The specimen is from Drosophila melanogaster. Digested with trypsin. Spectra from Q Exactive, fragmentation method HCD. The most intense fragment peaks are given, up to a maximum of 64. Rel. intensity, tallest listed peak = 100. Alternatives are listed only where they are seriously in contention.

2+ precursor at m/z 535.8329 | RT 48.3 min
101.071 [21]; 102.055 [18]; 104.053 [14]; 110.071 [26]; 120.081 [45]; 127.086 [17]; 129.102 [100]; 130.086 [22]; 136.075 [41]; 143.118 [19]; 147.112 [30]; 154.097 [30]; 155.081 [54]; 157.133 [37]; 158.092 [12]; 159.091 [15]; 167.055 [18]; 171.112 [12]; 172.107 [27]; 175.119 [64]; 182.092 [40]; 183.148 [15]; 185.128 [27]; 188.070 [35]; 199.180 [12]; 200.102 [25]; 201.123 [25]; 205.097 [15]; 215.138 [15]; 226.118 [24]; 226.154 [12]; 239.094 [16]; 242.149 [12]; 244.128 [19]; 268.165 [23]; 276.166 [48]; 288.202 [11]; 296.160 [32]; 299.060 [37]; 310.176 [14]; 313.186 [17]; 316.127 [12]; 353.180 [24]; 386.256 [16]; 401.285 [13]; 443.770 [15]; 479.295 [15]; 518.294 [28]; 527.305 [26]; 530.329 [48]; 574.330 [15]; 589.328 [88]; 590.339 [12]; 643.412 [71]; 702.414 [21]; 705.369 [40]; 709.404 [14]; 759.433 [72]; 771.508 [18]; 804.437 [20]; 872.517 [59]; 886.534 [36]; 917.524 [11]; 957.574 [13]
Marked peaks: 175.119 = y1; 288.202 = y2; 401.285 = y3; 530.329 = y4; 643.412 = y5; 771.508 = y6; 386.256 = y6 2+; 886.534 = y7; 443.770 = y7 2+; 957.574 = y8; 185.128 = b2; 158.092 = y1-NH3; 157.133 = a2; 102.055 = immonium E
Best hit: LADKLEIIR (99%)
Mods: none | Chemical formula: C48H87N13O14 | Monoisotopic mass: 1069.6495 Da | Mass error: +1.6 ppm | Intensity explained: 22% | Cleavages seen: 8 of 8 | Protein's organism: Drosophila melanogaster | Precursor neutral mass: 1069.651 Da | Order taken from the database: none